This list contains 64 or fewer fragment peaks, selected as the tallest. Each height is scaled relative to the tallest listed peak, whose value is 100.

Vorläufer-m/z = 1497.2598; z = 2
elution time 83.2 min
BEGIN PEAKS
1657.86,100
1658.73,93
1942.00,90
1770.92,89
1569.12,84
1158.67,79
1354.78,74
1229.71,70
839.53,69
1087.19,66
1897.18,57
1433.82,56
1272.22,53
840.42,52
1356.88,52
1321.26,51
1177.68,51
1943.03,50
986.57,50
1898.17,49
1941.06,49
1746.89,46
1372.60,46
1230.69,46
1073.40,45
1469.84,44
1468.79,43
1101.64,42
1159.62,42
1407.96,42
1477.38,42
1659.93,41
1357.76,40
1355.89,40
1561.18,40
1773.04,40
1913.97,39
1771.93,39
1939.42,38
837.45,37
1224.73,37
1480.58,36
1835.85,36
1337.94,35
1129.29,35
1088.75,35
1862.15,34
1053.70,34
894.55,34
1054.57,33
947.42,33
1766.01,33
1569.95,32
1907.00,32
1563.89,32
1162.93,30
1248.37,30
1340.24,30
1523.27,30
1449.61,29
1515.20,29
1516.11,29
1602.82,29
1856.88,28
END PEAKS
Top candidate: ESLLIDTPIAGILGDQQAATFGQAC(cam)FEK [90%]
Observed mass: 2992.505 Da | Residues whose order the peaks leave open: E1-A10, G11-I12, G14-Q16, A19-T20, G22-K28
Fragment assignments:
  839.53 y7
  986.57 y8
  1053.70 b10
  1158.67 y10
  1159.62 y10 iso1
  1229.71 y11
  1230.69 y11 iso1
  1357.76 y12
  1657.86 y15
  1658.73 y15 iso1
  1770.92 y16
  1771.93 y16 iso1
  1941.06 y18

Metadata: The sample was sourced from Cutibacterium granulosum DSM 20700. The digestion used trypsin. Precursors were fragmented using CID; instrument: Orbitrap Fusion Lumos. Fragment tolerance: 0.5 m/z.